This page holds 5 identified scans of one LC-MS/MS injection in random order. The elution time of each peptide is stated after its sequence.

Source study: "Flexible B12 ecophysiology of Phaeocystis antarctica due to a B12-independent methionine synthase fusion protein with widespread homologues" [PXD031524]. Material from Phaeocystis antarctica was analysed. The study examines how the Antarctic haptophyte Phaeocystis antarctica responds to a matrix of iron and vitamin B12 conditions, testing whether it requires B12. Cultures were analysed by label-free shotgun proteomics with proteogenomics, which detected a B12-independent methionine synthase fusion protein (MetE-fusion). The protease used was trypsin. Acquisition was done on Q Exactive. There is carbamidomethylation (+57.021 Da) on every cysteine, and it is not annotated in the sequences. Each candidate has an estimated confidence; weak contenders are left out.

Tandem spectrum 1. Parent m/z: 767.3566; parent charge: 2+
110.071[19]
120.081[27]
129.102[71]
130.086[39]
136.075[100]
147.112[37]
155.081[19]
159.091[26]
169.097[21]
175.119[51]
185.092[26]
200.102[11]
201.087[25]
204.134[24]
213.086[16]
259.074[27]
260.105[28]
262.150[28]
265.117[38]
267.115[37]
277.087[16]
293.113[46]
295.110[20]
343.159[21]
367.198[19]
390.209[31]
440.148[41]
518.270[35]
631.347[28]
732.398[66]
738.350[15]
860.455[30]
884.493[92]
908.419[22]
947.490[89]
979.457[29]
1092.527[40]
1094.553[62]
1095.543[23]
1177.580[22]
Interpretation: YEM[Oxidation]FSQTLQQSR
Reliability: 99%
Peak annotations: 120.081 is imm(F); 136.075 is imm(Y); 175.119 is y1; 259.074 is EM[Oxidation]-H2O internal; 262.150 is y2; 265.117 is a2; 267.115 is M[Oxidation]F-CO internal; 277.087 is EM[Oxidation] internal; 293.113 is b2; 295.110 is M[Oxidation]F internal; 390.209 is y3; 440.148 is b3; 518.270 is y4; 631.347 is y5; 732.398 is y6; 860.455 is y7; 947.490 is y8; 1094.553 is y9
RT: 39.5 min

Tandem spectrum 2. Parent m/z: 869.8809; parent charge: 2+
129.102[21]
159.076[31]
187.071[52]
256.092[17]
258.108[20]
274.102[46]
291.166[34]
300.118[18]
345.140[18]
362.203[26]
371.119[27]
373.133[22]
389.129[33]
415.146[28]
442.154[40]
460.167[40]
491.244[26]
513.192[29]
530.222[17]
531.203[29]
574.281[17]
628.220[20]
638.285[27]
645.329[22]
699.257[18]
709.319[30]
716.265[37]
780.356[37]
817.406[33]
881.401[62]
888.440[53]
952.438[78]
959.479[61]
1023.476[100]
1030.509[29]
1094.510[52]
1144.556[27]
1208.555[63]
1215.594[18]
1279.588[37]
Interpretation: DASDAANAAATAAM[Oxidation]EASGK
Reliability: 99%
Peak annotations: 129.102 is y1-H2O; 159.076 is a2; 187.071 is b2; 256.092 is b3-H2O; 258.108 is DAA internal; 274.102 is b3; 291.166 is y3; 345.140 is ASDA internal; 362.203 is y4; 371.119 is b4-H2O; 389.129 is b4; 442.154 is b5-H2O; 460.167 is b5; 491.244 is y5; 513.192 is b6-H2O; 531.203 is b6; 574.281 is y6-CH4SO; 628.220 is b7-NH3; 638.285 is y6; 699.257 is b8-NH3; 709.319 is y7; 780.356 is y8; 817.406 is y9-CH4SO; 881.401 is y9; 888.440 is y10-CH4SO; 952.438 is y10; 959.479 is y11-CH4SO; 1023.476 is y11; 1030.509 is y12-CH4SO; 1094.510 is y12; 1144.556 is y13-CH4SO; 1208.555 is y13; 1215.594 is y14-CH4SO; 1279.588 is y14
RT: 48.1 min

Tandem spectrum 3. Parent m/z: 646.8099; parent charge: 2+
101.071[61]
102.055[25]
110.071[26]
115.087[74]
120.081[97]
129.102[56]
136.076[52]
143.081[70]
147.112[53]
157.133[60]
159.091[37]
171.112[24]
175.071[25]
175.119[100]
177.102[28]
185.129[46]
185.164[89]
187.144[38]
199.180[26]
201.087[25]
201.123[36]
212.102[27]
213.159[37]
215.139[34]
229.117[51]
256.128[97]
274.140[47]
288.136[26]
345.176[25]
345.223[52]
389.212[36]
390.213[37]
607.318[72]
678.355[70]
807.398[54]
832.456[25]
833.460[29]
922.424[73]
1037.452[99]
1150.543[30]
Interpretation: AALDDEAFDAVR
Reliability: 99%
Peak annotations: 102.055 is imm(E); 115.087 is a2; 120.081 is imm(F); 143.081 is b2; 157.133 is AL-CO internal; 171.112 is AV internal; 175.119 is y1; 185.129 is AL internal; 201.087 is EA internal; 201.123 is LD-CO internal; 229.117 is LD internal; 345.223 is y3; 607.318 is y5; 678.355 is y6; 807.398 is y7; 922.424 is y8; 1037.452 is y9; 1150.543 is y10
RT: 55.5 min

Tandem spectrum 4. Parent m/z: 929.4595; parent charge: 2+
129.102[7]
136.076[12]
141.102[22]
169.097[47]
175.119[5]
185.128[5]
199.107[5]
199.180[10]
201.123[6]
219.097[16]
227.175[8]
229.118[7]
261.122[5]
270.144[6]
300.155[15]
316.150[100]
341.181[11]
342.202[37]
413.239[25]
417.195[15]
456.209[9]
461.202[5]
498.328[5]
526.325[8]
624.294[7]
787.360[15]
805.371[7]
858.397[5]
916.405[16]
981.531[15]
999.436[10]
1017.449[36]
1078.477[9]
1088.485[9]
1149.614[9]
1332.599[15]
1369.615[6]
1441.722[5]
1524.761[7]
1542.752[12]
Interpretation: ILDLAPDKDPAYETPAE
Reliability: 98%
Peak annotations: 136.076 is imm(Y); 141.102 is AP-CO internal; 169.097 is AP internal; 185.128 is LA internal; 199.107 is TP internal; 199.180 is a2; 201.123 is LD-CO internal; 219.097 is y2; 227.175 is b2; 229.118 is LD internal; 270.144 is TPA internal; 300.155 is DLA internal; 316.150 is y3; 341.181 is PDK internal; 342.202 is b3; 413.239 is LDLA internal; 417.195 is y4; 456.209 is PDKD internal; 461.202 is PAYE internal; 498.328 is a5; 526.325 is b5; 624.294 is PDKDPA internal; 981.531 is b9; 1149.614 is b11; 1332.599 is y12; 1441.722 is b13; 1524.761 is b14-H2O; 1542.752 is b14
RT: 61.5 min

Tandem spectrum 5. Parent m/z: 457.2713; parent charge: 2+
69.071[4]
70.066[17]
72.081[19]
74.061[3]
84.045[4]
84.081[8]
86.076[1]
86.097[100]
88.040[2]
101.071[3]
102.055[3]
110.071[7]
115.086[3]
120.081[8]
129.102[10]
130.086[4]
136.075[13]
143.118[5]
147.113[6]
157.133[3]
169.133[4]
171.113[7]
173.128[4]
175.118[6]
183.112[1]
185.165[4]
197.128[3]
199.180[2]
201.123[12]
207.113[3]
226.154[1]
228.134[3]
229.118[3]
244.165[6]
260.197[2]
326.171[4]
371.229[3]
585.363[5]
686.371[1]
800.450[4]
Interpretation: IGGTPVELK
Reliability: 99%
Peak annotations: 70.066 is imm(P); 72.081 is imm(V); 74.061 is imm(T); 84.045 is imm(E-H2O); 84.081 is imm(K-NH3); 86.097 is imm(L/I); 102.055 is imm(E); 129.102 is y1-H2O; 130.086 is y1-NH3; 143.118 is a2; 147.113 is y1; 169.133 is PV-CO internal; 171.113 is b2; 197.128 is PV internal; 201.123 is VE-CO internal; 228.134 is b3; 229.118 is VE internal; 260.197 is y2; 326.171 is PVE internal; 371.229 is y3-H2O; 585.363 is y5; 800.450 is y8
RT: 33.3 min